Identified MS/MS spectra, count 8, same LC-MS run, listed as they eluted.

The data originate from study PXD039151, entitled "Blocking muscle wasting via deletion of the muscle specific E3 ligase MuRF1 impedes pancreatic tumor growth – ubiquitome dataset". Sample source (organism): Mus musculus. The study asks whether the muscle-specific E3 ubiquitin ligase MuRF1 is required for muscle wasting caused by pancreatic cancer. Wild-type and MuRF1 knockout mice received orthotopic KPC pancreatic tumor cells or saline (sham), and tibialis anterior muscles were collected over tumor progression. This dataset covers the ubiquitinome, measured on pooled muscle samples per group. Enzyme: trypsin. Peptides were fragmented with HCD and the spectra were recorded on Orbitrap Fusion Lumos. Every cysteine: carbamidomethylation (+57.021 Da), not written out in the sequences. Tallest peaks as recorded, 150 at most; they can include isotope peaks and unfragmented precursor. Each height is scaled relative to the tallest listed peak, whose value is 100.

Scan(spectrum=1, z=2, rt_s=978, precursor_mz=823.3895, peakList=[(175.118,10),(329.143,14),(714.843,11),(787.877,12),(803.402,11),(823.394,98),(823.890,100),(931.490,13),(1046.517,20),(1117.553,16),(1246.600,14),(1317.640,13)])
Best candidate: AEQAEADKK(gg)AAEDR, 85% / AEQAEADK(gg)KAAEDR, 10%
Precursor mass error: -3.6 ppm | Cleavages seen: 8 of 13
Matched peaks under the best match:
175.118: y1
329.143: b3
714.843: y12-17^2
787.877: y13^2
803.402: y6
823.394: precursor^2
823.890: precursor^2 isotope
931.490: y7
1046.517: y8
1117.553: y9
1246.600: y10
1317.640: y11

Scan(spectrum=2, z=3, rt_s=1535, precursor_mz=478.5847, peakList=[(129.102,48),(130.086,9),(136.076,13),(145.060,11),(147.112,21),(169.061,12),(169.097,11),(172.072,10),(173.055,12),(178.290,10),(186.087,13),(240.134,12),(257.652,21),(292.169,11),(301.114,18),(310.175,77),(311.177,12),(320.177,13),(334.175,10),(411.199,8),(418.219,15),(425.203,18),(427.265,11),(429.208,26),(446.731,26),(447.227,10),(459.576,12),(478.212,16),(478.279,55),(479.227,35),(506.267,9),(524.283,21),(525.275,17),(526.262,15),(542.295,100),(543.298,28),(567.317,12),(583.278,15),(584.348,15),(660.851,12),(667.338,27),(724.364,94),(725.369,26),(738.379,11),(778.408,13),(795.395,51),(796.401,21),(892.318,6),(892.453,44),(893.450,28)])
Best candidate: DGQKLPAGK(gg)DYK, 99%
Precursor mass error: +0.9 ppm | Cleavages seen: 10 of 11
Matched peaks:
129.102: y1-18
130.086: y1-17
136.076: immonium Y
145.060: a2
147.112: y1
169.097: PA internal
173.055: b2
186.087: GQ internal
301.114: b3
310.175: y2
311.177: y2 isotope
320.177: b6^2
334.175: y4^2
411.199: b4-18
425.203: y3
427.265: GQKL internal
429.208: b4
446.731: y7^2
524.283: b5-18
525.275: b5-17
542.295: b5
543.298: b5 isotope
567.317: y9^2
667.338: y4
724.364: y5
725.369: y5 isotope
795.395: y6
796.401: y6 isotope
892.453: y7
893.450: y7 isotope

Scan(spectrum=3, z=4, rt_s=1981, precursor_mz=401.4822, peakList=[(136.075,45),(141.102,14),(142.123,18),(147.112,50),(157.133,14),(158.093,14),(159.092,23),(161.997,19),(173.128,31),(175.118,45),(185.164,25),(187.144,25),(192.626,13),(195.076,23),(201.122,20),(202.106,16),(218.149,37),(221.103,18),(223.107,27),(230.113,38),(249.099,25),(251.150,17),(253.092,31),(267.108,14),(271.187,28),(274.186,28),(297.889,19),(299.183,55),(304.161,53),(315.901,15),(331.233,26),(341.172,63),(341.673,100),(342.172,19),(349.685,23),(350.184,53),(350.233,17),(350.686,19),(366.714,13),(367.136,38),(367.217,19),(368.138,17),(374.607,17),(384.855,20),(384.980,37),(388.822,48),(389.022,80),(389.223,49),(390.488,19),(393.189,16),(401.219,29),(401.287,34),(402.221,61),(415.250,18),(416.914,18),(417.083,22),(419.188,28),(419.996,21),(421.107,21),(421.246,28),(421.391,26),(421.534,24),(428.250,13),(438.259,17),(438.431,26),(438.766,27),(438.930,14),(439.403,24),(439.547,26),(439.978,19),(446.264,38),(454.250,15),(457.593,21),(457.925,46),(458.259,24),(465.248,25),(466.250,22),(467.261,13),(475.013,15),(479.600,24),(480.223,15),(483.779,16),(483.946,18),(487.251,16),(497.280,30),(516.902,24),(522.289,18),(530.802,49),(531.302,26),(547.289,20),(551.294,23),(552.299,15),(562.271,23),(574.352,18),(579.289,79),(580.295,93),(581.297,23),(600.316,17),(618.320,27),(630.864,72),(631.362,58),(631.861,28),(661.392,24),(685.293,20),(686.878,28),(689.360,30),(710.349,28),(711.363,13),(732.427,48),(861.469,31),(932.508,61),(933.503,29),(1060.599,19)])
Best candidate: ITQSLKAEASKDIAK, 99%
Precursor mass error: +0.5 ppm | Cleavages seen: 12 of 14
Matched peaks:
147.112: y1
187.144: a2
201.122: y2-17
218.149: y2
331.233: y3
366.714: y7^2
428.250: y4-18
446.264: y4
497.280: y14^3
522.289: y10-17^2
530.802: y10^2
531.302: y10^2 isotope
574.352: y5
630.864: y12^2
631.362: y12^2 isotope
631.861: y12^2 2nd isotope
661.392: y6
732.427: y7
861.469: y8
932.508: y9
933.503: y9 isotope
1060.599: y10

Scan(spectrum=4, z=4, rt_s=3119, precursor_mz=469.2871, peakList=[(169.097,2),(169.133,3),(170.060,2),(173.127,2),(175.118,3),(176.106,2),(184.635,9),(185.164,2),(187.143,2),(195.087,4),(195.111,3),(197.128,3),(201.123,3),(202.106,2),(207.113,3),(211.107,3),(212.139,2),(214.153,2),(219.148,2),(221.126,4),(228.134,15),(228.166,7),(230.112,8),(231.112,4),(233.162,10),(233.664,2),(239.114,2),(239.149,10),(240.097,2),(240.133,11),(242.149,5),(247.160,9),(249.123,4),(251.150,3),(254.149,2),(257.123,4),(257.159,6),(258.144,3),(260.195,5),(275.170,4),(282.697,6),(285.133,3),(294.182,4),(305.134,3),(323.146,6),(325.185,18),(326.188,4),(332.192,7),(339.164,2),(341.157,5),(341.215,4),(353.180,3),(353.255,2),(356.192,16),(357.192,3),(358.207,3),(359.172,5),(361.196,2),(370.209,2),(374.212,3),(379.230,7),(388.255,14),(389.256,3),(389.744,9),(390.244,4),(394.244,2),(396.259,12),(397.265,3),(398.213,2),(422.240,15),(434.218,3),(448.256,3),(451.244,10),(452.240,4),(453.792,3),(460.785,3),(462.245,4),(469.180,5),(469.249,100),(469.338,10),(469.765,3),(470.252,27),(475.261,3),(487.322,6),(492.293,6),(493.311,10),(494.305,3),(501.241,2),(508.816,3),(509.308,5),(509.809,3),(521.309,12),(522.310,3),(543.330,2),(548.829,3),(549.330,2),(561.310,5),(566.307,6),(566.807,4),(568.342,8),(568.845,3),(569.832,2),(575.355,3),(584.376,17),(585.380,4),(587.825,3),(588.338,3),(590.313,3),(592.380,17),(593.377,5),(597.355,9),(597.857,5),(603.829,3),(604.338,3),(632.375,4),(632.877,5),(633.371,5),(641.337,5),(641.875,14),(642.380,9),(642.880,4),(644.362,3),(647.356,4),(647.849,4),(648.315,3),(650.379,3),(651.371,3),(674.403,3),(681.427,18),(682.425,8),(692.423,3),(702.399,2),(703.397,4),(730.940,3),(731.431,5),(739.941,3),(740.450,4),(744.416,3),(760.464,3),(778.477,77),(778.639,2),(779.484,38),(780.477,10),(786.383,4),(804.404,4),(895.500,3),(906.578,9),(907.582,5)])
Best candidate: VKAPPVFTQKPPPVGALK, 99%
Precursor mass error: +0.2 ppm | Cleavages seen: 12 of 17
Matched peaks:
169.097: AP internal
169.133: PV-28 internal
195.111: PP internal
197.128: PV internal
221.126: FT-28 internal
228.134: VGA internal
228.166: b2
230.112: TQ internal
231.112: FT-18 internal
242.149: GAL internal
247.160: b5^2
249.123: FT internal
254.149: PVG internal
257.159: QK internal
260.195: y2
294.182: PPV internal
325.185: PVGA internal
326.188: PVGA internal isotope
341.215: y7^2
358.207: TQK internal
379.230: y11^3
388.255: y4
389.256: y4 isotope
389.744: y8^2
390.244: y8^2 isotope
394.244: KAPP internal
396.259: b4
397.265: b4 isotope
422.240: PPVGA internal
448.256: PPPVG internal
453.792: y9^2
487.322: y5
493.311: b5
509.308: y10-17^2
509.809: y10-17^2 isotope
548.829: b10^2
549.330: b10^2 isotope
568.342: y11^2
568.845: y11^2 isotope
575.355: b6-17
584.376: y6
585.380: y6 isotope
592.380: b6
593.377: b6 isotope
597.355: b11^2
597.857: b11^2 isotope
632.877: y12-18^2
633.371: y12-17^2
641.875: y12^2
642.380: y12^2 isotope
642.880: y12^2 2nd isotope
681.427: y7
682.425: y7 isotope
730.940: y14-18^2
731.431: y14-17^2
739.941: y14^2
740.450: y14^2 isotope
778.477: y8
779.484: y8 isotope
906.578: y9
907.582: y9 isotope

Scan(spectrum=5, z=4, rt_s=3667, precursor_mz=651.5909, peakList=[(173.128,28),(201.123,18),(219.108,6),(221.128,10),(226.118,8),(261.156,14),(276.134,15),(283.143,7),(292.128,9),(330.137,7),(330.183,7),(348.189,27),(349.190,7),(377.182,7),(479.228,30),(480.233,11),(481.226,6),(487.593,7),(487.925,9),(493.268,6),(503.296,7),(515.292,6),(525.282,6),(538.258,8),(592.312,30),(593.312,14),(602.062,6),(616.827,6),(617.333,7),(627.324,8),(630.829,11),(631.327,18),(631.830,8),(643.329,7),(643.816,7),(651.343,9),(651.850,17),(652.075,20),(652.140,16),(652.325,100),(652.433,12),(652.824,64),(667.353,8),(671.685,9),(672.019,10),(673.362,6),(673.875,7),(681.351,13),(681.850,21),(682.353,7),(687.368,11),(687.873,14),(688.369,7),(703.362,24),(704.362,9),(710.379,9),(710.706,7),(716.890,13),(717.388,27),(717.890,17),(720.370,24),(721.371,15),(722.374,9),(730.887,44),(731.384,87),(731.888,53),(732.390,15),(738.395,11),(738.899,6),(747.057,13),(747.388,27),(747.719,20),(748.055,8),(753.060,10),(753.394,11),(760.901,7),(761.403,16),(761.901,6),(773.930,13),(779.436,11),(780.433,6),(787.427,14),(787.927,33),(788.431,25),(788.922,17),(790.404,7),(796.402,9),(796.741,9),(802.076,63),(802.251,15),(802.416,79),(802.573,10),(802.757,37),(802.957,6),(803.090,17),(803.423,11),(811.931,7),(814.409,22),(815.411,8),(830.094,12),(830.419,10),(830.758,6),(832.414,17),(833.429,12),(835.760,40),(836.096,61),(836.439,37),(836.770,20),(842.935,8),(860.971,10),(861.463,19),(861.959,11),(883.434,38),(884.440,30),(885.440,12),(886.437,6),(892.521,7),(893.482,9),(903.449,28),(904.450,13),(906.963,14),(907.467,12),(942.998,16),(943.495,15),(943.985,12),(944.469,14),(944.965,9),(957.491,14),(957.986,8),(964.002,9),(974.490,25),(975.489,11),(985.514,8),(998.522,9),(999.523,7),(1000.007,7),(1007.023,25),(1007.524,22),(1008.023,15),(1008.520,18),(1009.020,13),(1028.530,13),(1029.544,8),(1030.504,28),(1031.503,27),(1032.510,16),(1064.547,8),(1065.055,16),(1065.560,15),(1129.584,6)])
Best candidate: VTFQLKAERSYHIFYQIMSNK, 99%
Precursor mass error: -0.8 ppm | Cleavages seen: 10 of 20
Matched peaks:
173.128: a2
201.123: b2
261.156: y2
330.183: b3-18
348.189: b3
349.190: b3 isotope
377.182: TFQ internal
479.228: y4
480.233: y4 isotope
487.593: b12^3
487.925: b12^3 isotope
525.282: b13^3
592.312: y5
593.312: y5 isotope
720.370: y6
721.371: y6 isotope
722.374: y6 2nd isotope
730.887: b12^2
787.427: b13^2
860.971: b14^2
883.434: y7
884.440: y7 isotope
885.440: y7 2nd isotope
886.437: y7 3rd isotope
1030.504: y8
1031.503: y8 isotope
1032.510: y8 2nd isotope
1064.547: y17^2
1065.055: y17^2 isotope
1065.560: y17^2 2nd isotope

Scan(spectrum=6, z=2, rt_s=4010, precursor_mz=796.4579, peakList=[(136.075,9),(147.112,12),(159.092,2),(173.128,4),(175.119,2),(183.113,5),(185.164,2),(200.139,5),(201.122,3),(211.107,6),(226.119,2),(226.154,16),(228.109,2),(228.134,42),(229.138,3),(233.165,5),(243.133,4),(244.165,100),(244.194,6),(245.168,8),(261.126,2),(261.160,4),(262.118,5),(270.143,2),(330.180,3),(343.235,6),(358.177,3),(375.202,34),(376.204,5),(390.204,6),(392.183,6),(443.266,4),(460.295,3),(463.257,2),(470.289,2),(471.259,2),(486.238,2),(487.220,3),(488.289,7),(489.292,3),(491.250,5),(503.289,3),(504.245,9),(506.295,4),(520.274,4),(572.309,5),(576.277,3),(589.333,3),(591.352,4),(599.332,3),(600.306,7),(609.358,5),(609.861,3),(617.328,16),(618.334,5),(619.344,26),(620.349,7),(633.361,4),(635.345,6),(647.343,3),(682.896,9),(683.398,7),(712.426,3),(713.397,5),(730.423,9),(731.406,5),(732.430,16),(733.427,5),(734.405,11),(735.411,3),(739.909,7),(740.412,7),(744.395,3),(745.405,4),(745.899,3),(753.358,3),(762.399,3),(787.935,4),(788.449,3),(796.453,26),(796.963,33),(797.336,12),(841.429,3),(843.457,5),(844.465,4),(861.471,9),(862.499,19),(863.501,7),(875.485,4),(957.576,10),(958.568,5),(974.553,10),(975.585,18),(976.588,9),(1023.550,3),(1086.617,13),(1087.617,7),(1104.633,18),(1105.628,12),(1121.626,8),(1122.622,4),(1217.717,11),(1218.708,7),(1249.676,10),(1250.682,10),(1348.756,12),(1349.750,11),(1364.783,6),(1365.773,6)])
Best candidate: LNFLEIKVEYVPK, 99%
Precursor mass error: -0.6 ppm | Cleavages seen: 12 of 12
Matched peaks:
136.075: immonium Y
147.112: y1
200.139: a2
211.107: b2-17
226.154: y2-18
228.134: b2
229.138: b2 isotope
233.165: FL-28 internal
243.133: LE internal
244.165: y2
245.168: y2 isotope
261.160: FL internal
262.118: NF internal
343.235: y3
358.177: b3-17
375.202: b3
376.204: b3 isotope
390.204: FLE internal
392.183: VEY internal
470.289: b8-18^2
471.259: b4-17
488.289: b4
489.292: b4 isotope
491.250: VEYV internal
503.289: FLEI internal
504.245: NFLE internal
506.295: y4
520.274: KVEY internal
589.333: a5
600.306: b5-17
609.358: y10^2
609.861: y10^2 isotope
617.328: b5
618.334: b5 isotope
635.345: y5
682.896: y11^2
683.398: y11^2 isotope
713.397: b6-17
730.423: b6
731.406: y12-17^2
734.405: y6
735.411: y6 isotope
739.909: y12^2
740.412: y12^2 isotope
787.935: precursor-17^2
796.453: precursor^2
862.499: y7
863.501: y7 isotope
957.576: b8
958.568: y8-17
975.585: y8
976.588: y8 isotope
1086.617: b9
1087.617: b9 isotope
1104.633: y9
1105.628: y9 isotope
1217.717: y10
1249.676: b10
1250.682: b10 isotope
1348.756: b11
1349.750: b11 isotope
1364.783: y11

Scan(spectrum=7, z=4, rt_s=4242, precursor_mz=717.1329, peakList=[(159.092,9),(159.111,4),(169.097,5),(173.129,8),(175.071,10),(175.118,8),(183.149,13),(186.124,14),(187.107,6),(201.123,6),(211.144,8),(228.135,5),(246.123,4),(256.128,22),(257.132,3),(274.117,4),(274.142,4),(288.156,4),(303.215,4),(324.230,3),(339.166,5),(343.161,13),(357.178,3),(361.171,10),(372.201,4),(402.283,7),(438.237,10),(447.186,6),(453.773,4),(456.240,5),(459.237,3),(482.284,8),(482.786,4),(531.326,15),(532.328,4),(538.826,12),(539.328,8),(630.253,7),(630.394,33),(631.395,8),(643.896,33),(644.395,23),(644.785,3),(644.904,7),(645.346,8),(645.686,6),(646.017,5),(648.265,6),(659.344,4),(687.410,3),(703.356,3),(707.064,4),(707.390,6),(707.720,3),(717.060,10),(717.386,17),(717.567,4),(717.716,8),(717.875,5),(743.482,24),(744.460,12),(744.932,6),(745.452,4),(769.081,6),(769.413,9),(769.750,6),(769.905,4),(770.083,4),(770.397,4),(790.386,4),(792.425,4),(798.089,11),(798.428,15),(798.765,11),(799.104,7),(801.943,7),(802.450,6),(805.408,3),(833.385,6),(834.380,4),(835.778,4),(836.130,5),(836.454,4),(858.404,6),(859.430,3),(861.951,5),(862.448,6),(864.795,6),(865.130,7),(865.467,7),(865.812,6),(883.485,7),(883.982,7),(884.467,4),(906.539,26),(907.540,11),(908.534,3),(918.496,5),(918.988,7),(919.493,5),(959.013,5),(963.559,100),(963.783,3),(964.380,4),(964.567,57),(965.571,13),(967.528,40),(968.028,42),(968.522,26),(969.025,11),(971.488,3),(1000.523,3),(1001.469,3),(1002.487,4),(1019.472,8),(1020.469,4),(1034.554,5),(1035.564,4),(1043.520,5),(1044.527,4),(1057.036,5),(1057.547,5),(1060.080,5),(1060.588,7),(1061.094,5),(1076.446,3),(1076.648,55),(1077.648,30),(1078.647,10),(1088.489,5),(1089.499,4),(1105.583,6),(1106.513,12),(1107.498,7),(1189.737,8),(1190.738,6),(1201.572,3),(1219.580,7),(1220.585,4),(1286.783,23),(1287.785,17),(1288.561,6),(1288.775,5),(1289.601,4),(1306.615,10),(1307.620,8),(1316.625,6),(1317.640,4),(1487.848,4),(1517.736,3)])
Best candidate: SSVSLSWGKPAYDGGSPIIGYLVEVKR, 99%
Precursor mass error: -1.7 ppm | Cleavages seen: 23 of 26
Matched peaks:
159.092: immonium W
159.111: SV-28 internal
169.097: PA internal
173.129: SL-28 internal
175.071: b2
175.118: y1
183.149: PI-28 internal
186.124: GK internal
187.107: SV internal
201.123: SL internal
211.144: PI internal
246.123: SW-28 internal
256.128: b3-18
257.132: b3-18 isotope
274.117: SW internal
274.142: b3
288.156: SLS internal
303.215: y2
324.230: PII internal
343.161: b4-18
361.171: b4
372.201: WGK internal
402.283: y3
447.186: PAYD internal
453.773: y7^2
456.240: b5-18
459.237: SWGK internal
482.284: y8^2
482.786: y8^2 isotope
531.326: y4
532.328: y4 isotope
538.826: y9^2
539.328: y9^2 isotope
630.394: y5
631.395: y5 isotope
643.896: y11^2
644.395: y11^2 isotope
645.346: y18^3
645.686: y18^3 isotope
646.017: y18^3 2nd isotope
687.410: y12^2
707.064: y20^3
743.482: y6
769.081: y21^3
769.413: y21^3 isotope
769.750: y21^3 2nd isotope
770.083: y21^3 3rd isotope
790.386: b16^2
798.089: y22^3
798.428: y22^3 isotope
798.765: y22^3 2nd isotope
799.104: y22^3 3rd isotope
801.943: y15^2
802.450: y15^2 isotope
835.778: y23^3
864.795: y24^3
865.130: y24^3 isotope
865.467: y24^3 2nd isotope
883.485: y16^2
883.982: y16^2 isotope
906.539: y7
907.540: y7 isotope
918.988: y17^2
919.493: y17^2 isotope
959.013: y18-17^2
963.559: y8
964.567: y8 isotope
965.571: y8 2nd isotope
967.528: y18^2
968.028: y18^2 isotope
968.522: y18^2 2nd isotope
969.025: y18^2 3rd isotope
971.488: b20-18^2
1060.080: y20^2
1060.588: y20^2 isotope
1061.094: y20^2 2nd isotope
1076.648: y9
1077.648: y9 isotope
1078.647: y9 2nd isotope
1189.737: y10
1190.738: y10 isotope
1286.783: y11
1287.785: y11 isotope
1487.848: y14

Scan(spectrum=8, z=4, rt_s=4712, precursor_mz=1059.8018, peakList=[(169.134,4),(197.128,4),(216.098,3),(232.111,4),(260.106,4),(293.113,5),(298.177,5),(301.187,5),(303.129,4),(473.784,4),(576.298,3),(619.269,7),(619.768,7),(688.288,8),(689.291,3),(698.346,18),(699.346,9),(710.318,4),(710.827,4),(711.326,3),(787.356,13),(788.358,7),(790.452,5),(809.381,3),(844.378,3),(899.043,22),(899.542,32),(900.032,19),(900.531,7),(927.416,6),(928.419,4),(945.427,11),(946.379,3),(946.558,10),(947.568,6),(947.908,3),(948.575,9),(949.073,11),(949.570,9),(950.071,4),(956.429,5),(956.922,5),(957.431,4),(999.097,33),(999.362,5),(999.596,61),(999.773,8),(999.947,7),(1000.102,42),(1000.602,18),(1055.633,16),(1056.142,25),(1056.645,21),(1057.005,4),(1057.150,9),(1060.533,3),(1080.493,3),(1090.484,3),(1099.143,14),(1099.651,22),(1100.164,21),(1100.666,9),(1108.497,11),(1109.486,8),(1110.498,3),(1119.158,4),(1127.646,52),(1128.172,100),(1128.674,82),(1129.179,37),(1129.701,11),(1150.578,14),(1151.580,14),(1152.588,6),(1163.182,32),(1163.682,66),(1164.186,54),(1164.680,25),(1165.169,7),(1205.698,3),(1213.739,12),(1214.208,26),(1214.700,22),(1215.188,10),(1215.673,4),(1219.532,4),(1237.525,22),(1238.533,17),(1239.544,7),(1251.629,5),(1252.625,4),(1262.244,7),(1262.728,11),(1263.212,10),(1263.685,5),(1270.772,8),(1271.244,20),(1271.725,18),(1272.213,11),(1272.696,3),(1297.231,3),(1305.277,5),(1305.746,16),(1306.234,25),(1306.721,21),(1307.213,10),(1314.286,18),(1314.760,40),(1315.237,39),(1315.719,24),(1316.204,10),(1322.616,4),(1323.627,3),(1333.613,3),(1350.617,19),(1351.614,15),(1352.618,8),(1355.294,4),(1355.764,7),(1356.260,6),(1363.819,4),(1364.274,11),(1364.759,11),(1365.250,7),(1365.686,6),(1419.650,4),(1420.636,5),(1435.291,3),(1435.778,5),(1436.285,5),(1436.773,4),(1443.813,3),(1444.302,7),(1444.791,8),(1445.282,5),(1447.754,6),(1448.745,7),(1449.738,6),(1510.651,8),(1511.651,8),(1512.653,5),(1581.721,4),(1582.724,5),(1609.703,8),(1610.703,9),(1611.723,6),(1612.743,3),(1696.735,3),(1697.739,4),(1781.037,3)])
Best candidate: EASREDVGTYELCVSNTAGSITVPITVIVLDRPGPPGPIR, 90%
Precursor mass error: -2.7 ppm | Cleavages seen: 19 of 39
Matched peaks:
216.098: AGS internal
298.177: TVP internal
303.129: SNT internal
473.784: y9^2
619.269: b11^2
619.768: b11^2 isotope
688.288: b6
689.291: b6 isotope
787.356: b7
788.358: b7 isotope
790.452: y8
844.378: b8
899.043: y17^2
899.542: y17^2 isotope
927.416: b9-18
928.419: b9-18 isotope
945.427: b9
946.558: y9
947.568: y9 isotope
948.575: y18^2
949.073: y18^2 isotope
949.570: y18^2 2nd isotope
950.071: y18^2 3rd isotope
956.429: b17^2
999.097: y19^2
999.596: y19^2 isotope
1000.102: y19^2 2nd isotope
1000.602: y19^2 3rd isotope
1055.633: y20^2
1056.142: y20^2 isotope
1056.645: y20^2 2nd isotope
1057.150: y20^2 3rd isotope
1080.493: a10
1090.484: b10-18
1099.143: y21^2
1099.651: y21^2 isotope
1108.497: b10
1119.158: y22-17^2
1127.646: y22^2
1163.182: y23^2
1163.682: y23^2 isotope
1164.186: y23^2 2nd isotope
1164.680: y23^2 3rd isotope
1219.532: b11-18
1237.525: b11
1238.533: b11 isotope
1239.544: b11 2nd isotope
1305.746: y26-17^2
1322.616: a12
1323.627: a12 isotope
1333.613: b12-17
1350.617: b12
1351.614: b12 isotope
1352.618: b12 2nd isotope
1355.294: y27-17^2
1435.291: y28-17^2
1443.813: y28^2
1510.651: b13
1511.651: b13 isotope
1512.653: b13 2nd isotope
1581.721: a14
1582.724: a14 isotope
1609.703: b14
1610.703: b14 isotope
1696.735: b15
1697.739: b15 isotope